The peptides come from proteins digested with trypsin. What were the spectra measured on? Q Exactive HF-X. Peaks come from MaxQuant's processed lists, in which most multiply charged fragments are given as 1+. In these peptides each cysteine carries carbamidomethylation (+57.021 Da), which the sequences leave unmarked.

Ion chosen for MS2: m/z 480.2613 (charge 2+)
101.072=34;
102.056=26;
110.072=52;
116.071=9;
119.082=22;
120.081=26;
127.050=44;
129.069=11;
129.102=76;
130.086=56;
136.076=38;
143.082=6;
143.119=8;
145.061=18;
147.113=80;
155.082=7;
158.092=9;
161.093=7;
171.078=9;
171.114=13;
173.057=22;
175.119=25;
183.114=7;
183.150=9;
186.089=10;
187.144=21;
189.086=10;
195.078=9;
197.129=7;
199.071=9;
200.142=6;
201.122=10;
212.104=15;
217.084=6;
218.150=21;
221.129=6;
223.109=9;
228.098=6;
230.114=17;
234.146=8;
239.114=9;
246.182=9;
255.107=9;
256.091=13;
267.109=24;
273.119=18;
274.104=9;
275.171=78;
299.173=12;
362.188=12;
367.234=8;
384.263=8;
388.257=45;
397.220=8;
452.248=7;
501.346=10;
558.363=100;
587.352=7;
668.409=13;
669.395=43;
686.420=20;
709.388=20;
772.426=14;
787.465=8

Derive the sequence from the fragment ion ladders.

Given a precursor m/z of 480.2613 and a charge of 2+, the neutral mass equals 958.508 Da.

y fragments, read from the C-terminus, starting with one water and one proton (19.018):
y1 147.113: +128.095 = K
y2 218.150: +71.037 = A
y3 275.171: +57.021 = G
y4 388.257: +113.086 = L/I
y5 501.346: +113.089 = L/I
y6 558.363: +57.017 = G
y7 686.420: +128.057 = Q
y8 787.465: +101.045 = T
MH+ exceeds the last y ion by 172.05, corresponding to a gap that could be D + G

b series (read from the N-terminus; start 1.007, a proton):
b2 173.057: +172.050 = a gap that could be D + G
b3 274.104: +101.047 = T

Result: [172.050]TQGLLGAK, incomplete where a mass is shown. Read L as L or I.

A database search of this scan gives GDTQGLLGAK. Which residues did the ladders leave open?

Gap 172.050 -> GD (172.048)
Whole peptide: calculated 958.508 Da, measured 958.508.

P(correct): 99%
Identified fragments:
101.072 → imm. Q
129.102 → y(1)-18
130.086 → y(1)-17
143.119 → internal GL-28
145.061 → a(2)
147.113 → y(1)
158.092 → internal QG-28
171.114 → internal GL
173.057 → b(2)
186.089 → internal QG
189.086 → internal DT-28
199.071 → internal DT-18
201.122 → y(2)-17
212.104 → internal TQ-18
217.084 → internal DT
218.150 → y(2)
230.114 → internal TQ
256.091 → b(3)-18
274.104 → b(3)
275.171 → y(3)
299.173 → internal QGL
388.257 → y(4)
501.346 → y(5)
558.363 → y(6)
669.395 → y(7)-17
686.420 → y(7)
787.465 → y(8)